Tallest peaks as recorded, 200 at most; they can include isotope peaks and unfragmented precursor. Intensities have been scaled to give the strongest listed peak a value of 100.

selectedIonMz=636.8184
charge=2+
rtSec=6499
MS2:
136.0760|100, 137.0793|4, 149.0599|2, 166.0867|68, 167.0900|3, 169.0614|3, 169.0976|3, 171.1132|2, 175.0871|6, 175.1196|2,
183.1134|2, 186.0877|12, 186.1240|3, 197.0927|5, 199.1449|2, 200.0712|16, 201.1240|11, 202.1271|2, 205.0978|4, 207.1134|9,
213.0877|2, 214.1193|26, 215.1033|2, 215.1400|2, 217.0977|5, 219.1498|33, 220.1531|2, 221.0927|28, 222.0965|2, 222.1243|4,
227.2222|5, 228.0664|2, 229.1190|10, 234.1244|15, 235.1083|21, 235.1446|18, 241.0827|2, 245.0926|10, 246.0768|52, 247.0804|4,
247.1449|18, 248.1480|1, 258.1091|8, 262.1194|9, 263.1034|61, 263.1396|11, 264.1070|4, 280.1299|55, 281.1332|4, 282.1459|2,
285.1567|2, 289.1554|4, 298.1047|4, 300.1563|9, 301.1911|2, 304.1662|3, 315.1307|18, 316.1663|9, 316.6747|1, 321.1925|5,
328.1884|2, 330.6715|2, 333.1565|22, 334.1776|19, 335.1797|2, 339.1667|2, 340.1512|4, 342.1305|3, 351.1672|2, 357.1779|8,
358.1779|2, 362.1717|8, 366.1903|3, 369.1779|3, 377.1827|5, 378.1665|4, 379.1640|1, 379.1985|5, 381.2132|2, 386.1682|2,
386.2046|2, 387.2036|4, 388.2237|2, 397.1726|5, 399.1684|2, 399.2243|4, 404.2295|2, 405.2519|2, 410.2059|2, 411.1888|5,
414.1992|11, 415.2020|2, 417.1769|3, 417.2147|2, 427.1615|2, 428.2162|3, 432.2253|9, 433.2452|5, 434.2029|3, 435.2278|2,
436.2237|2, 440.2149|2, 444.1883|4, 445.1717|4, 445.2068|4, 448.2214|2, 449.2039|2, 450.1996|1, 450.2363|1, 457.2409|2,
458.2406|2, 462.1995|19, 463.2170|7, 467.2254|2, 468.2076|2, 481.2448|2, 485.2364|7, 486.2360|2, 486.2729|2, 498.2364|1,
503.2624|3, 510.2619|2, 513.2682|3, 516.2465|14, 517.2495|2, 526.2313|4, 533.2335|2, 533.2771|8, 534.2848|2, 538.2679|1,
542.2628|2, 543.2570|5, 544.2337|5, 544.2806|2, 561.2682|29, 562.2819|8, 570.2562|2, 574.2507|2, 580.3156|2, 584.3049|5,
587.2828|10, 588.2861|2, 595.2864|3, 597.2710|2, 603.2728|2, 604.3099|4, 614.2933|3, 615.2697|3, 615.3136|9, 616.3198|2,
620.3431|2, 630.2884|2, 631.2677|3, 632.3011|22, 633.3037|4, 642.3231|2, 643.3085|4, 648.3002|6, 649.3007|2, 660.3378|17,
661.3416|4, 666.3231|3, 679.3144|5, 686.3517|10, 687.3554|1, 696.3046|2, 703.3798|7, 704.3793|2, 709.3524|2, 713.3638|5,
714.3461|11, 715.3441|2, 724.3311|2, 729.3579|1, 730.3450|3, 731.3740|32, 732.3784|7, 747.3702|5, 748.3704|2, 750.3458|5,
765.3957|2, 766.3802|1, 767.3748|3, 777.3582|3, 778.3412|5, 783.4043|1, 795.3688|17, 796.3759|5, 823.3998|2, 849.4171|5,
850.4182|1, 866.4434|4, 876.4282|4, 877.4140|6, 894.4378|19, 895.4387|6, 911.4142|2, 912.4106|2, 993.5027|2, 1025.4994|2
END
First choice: VFGQEVAYVNF
Confidence: very strong, 99%
Mods: none | Elemental formula: C61H85N13O17 | Monoisotopic mass: 1271.6186 Da | Error: +2.8 ppm | Share of listed intensity explained: 61% | Observed mass: 1271.622 Da | Termini: one end was not made by the enzyme | Order not fixed by the main ion series: V1-F2
Interpreted peaks:
136.0760 → imm(Y)
137.0793 → imm(Y) 13C
166.0867 → y1
167.0900 → y1 13C
171.1132 → internal VA
186.0877 → internal GQ
186.1240 → internal VN-CO
201.1240 → internal EV-CO
202.1271 → internal EV-CO 13C
205.0978 → internal FG
207.1134 → internal AY-CO
214.1193 → internal VN
219.1498 → a2
220.1531 → a2 13C
229.1190 → internal EV
235.1083 → internal AY
235.1446 → internal YV-CO
247.1449 → b2
248.1480 → b2 13C
258.1091 → internal QE
262.1194 → y2-H2O
263.1034 → y2-NH3
263.1396 → internal YV
264.1070 → y2-NH3 13C
280.1299 → y2
281.1332 → y2 13C
282.1459 → internal EVA-H2O
300.1563 → internal EVA
304.1662 → b3
315.1307 → internal GQE
333.1565 → internal FGQ
334.1776 → internal VAY
335.1797 → internal VAY 13C
339.1667 → internal QEV-H2O
357.1779 → internal QEV
358.1779 → internal QEV 13C
362.1717 → y3-NH3
377.1827 → internal YVN
379.1985 → y3
404.2295 → a4
414.1992 → internal GQEV
415.2020 → internal GQEV 13C
428.2162 → internal QEVA
432.2253 → b4
433.2452 → internal VAYV
448.2214 → internal AYVN
462.1995 → internal FGQE
463.2170 → internal EVAY
533.2771 → a5
534.2848 → a5 13C
542.2628 → y4
543.2570 → b5-H2O
561.2682 → b5
642.3231 → b6-H2O
643.3085 → b6-NH3
660.3378 → b6
661.3416 → b6 13C
703.3798 → a7
704.3793 → a7 13C
713.3638 → b7-H2O
714.3461 → b7-NH3
715.3441 → b7-NH3 13C
731.3740 → b7
732.3784 → b7 13C
823.3998 → y7-H2O
866.4434 → a8
876.4282 → b8-H2O
877.4140 → b8-NH3
894.4378 → b8
895.4387 → b8 13C
993.5027 → b9

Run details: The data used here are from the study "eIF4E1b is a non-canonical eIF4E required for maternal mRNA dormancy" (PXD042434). Origin (species): Danio rerio. Proteins were subjected to digestion with trypsin. Acquired with HCD fragmentation.